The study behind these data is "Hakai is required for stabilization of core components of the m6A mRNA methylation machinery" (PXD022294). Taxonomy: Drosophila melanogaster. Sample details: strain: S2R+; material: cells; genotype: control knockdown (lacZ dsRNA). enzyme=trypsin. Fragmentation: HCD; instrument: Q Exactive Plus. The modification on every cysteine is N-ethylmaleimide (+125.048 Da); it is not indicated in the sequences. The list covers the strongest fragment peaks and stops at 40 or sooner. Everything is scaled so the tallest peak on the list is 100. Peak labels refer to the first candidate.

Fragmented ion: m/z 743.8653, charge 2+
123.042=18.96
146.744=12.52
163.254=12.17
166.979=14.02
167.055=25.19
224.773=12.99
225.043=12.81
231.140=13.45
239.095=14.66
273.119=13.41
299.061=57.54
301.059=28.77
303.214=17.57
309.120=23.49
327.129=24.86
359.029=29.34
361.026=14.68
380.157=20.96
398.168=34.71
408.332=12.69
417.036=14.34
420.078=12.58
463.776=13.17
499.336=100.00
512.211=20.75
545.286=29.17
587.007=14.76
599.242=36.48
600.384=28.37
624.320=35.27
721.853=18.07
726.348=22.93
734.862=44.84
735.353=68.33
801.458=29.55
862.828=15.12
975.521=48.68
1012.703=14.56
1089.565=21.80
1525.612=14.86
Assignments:
303.214  y2+ +RK
499.336  y4+ +PV
600.384  y5+ +T
801.458  y7+ +NS
975.521  y9+ +SS
1089.565  y10+ +N
545.286  y10++
624.320  y12++ +SA
327.129  b3+ +[Gln->pyro-Glu]-QQS
398.168  b4+ +A
512.211  b5+ +N
599.242  b6+ +S
309.120  b3-H2O+
380.157  b4-H2O+
734.862  parent-H2O++
735.353  parent-NH3++
273.119  internal SAN
Possible sequences:
#1 [Gln->pyro-Glu]-QQSANSSNSTPVRK | almost certain
Modified residues: cyclisation to pyroglutamate on the N-terminus
Molecular formula: C59H99N21O24
Calculated monoisotopic mass: 1485.7172 Da
Bonds covered: 9 of 13
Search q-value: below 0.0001
Neutral mass: 1485.716 Da
Stretches of unproven order: Q1-Q2, N8-S9, P11-V12, R13-K14